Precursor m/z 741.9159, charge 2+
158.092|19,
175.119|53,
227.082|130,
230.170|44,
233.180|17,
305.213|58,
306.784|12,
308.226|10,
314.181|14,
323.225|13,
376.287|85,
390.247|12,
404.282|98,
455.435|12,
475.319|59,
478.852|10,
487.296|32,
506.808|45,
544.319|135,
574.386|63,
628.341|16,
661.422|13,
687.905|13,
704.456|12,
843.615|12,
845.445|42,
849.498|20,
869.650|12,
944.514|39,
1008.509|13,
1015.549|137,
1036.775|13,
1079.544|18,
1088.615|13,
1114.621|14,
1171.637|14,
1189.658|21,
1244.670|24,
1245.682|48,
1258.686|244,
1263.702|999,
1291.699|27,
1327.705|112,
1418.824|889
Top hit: (tmtpro)-VAVSSTM(ox)GVGVR
Conf.: 90%
Modified residues: a TMTpro tag on the N-terminus and oxidation on M7 | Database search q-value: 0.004 | Residues whose order the peaks leave open: S5-T6, G8-V11
Fragment matches: y1-NH3 at 158.092 | y1 at 175.119 | cleaved tag at 305.213 | y3-NH3 at 314.181 | a1 at 376.287 | b1 at 404.282 | b2 at 475.319 | y5 at 487.296 | b3 at 574.386 | b4 at 661.422 | y9-CH4SO at 845.445 | b6 at 849.498 | y10-CH4SO at 944.514 | y10 at 1008.509 | y11-CH4SO at 1015.549 | y11 at 1079.544

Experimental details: Digestion enzyme: trypsin. Mass spectrometer used: Orbitrap Exploris 480. Charge deconvolution was applied to those fragments whose charge was readable.